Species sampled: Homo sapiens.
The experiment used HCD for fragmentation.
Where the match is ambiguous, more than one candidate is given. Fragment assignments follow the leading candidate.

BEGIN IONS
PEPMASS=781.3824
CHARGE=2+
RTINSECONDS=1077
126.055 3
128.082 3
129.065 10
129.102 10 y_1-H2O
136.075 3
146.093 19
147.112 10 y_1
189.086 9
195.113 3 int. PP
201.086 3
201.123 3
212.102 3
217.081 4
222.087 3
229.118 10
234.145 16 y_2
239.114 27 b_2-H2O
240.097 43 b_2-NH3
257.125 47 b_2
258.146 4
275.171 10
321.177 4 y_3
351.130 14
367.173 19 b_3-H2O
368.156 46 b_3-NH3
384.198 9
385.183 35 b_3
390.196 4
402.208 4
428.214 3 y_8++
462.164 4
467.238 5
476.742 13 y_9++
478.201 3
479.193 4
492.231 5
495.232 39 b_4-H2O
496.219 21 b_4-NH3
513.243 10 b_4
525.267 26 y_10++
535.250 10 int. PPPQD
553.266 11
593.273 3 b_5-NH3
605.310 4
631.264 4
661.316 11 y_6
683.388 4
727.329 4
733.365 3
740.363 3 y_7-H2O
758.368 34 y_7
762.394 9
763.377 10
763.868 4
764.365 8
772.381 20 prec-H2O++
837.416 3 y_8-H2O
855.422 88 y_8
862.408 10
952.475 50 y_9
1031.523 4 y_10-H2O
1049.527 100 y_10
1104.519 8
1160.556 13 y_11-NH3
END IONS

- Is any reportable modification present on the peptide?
  Negative.

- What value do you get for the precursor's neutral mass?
  It is 1560.750 Da, since (m/z − 1.00728) × 2 gives that value.

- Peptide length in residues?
  Peptide length = 14 residues.

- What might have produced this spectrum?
  QQQQPPPPPQDSSK
Assignment confidence: 0.99

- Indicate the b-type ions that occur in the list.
  b2, b3 and b4.